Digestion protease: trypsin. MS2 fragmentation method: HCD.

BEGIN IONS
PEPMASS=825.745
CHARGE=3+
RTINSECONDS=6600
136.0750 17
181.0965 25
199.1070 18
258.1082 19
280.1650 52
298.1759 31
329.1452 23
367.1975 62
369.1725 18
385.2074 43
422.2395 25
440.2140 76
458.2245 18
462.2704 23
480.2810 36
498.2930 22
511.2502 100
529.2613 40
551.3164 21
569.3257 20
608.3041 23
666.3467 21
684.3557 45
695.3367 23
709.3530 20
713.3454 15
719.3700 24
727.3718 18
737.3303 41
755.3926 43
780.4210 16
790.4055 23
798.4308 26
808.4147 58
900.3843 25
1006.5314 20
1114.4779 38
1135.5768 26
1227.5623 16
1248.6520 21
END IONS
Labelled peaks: Imm-Y = 136.0750, b7 = 900.3843, y8 = 1006.5314, b9 = 1114.4779, y9 = 1135.5768, b10 = 1227.5623, y10 = 1248.6520
Likeliest peptide: HENNELYVDLLETFHVVFEK [highly likely, 90%]
Modifications: none
Molecular formula: C114H167N27O35
Calculated mass: 2474.2118 Da
Cleavages seen: 5 of 19